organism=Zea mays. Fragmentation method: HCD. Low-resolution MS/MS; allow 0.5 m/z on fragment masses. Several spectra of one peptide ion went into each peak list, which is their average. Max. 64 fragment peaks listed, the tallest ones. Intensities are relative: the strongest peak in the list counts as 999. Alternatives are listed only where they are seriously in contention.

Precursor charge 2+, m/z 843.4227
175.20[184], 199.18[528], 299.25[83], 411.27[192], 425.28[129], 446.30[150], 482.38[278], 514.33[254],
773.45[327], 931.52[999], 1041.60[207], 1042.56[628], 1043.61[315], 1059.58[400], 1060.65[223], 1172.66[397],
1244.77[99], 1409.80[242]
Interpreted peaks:
b2+	199.18
b4-H2O+	425.28
y4+	482.38
b5+	514.33
y7+	773.45
y9+	931.52
y10-H2O+	1041.60
y10-NH3+	1042.56
y10-NH3+ M+1	1043.61
y10+	1059.58
y10+ M+1	1060.65
y11+	1172.66
Likeliest peptide: VVEDALQGTGFSFTSK (90%)
Modifications: none
Formula: C75H116N18O26
Cleavages seen: 6 of 15